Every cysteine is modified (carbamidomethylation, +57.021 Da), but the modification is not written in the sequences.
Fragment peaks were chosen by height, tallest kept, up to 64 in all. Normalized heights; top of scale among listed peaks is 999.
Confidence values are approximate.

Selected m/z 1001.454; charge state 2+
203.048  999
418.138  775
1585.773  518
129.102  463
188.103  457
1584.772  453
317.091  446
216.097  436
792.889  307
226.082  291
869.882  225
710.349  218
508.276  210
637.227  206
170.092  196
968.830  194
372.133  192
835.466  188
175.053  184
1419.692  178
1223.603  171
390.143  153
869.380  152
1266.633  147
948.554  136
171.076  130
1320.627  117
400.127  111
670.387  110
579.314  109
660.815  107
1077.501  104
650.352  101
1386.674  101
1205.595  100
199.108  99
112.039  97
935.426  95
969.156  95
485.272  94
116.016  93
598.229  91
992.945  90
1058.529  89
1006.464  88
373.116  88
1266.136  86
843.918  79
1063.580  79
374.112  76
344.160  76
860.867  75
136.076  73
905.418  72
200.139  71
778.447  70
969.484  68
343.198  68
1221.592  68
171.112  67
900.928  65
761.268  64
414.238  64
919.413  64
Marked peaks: b1 = 203.048, b3 = 418.138, y14 isotope = 1585.773, internal NT-CO = 188.103, y14 = 1584.772, b2 = 317.091, internal NT = 216.097, y14++ = 792.889, b15++ isotope = 869.882, y4 = 508.276, internal PTYCD = 637.227, y8 = 835.466, a1 = 175.053, y11 = 1223.603, a3 = 390.143, b15++ = 869.380, y9 = 948.554, b3-H2O = 400.127, y5 = 579.314, y6 = 650.352, y12 = 1386.674, y11-H2O = 1205.595, internal TP = 199.108, b5-H2O = 598.229, precursor-NH3++ = 992.945, y10 = 1063.580, b15-NH3++ = 860.867, imm(Y) = 136.076, internal KA = 200.139, y7 = 778.447, internal KDV = 343.198, internal LG = 171.112
Top candidate: [Acetyl]-CNTPTYCDLGKAAKDVF (confidence 0.99)
Mods: acetylation on the N-terminus | Intensity explained: 65% | Cleavages seen: 13 of 16 | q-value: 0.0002 | From protein: Non-selective voltage-gated ion channel VDAC3 (VDAC3, Q9Y277) | Residues: 2-18 | Taxon: Homo sapiens | Order not shown by the fragments: P4-T5, K14-D15, V16-F17

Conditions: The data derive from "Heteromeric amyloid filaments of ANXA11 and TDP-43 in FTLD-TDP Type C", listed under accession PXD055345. The sample derives from Homo sapiens. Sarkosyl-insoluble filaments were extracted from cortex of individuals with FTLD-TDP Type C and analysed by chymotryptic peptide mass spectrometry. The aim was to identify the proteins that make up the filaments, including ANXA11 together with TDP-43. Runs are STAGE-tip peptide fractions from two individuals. Sarkosyl-insoluble filaments, HFIP disassembly, urea, reduction/alkylation, chymotrypsin digestion, STAGE-tip fractionation (5-60% MeCN), nanoLC C18, Q Exactive Plus, DDA top15. The sample: material: prefrontal cortex, sarkosyl-insoluble filament extract; clinical group: FTLD-TDP type C; extract: sarkosyl-insoluble, chymotrypsin digest; fraction: 4. Digest: chymotrypsin. Precursors were fragmented using HCD; instrument: Q Exactive Plus.